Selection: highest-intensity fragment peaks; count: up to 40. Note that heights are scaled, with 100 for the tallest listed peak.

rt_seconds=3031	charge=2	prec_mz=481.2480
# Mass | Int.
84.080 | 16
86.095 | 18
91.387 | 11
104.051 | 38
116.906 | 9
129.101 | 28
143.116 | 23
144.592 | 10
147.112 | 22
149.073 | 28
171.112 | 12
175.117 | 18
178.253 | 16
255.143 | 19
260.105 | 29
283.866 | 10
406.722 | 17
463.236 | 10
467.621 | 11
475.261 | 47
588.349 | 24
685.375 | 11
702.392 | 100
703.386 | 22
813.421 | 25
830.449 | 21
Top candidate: MQNIAQTR
Conf.: confident
Could also be: none
Precursor mass error: +0.4 ppm
Precursor neutral mass: 960.481 Da
Peak identities: L/I immonium (86.095) | M immonium (104.051) | y1 (175.117) | b2 (260.105) | y7-H2O++ (406.722) | y4 (475.261) | y5 (588.349) | y6-NH3 (685.375) | y6 (702.392) | y7-NH3 (813.421) | y7 (830.449)

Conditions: The peptides result from digestion with trypsin. For these spectra the fragmentation method was HCD.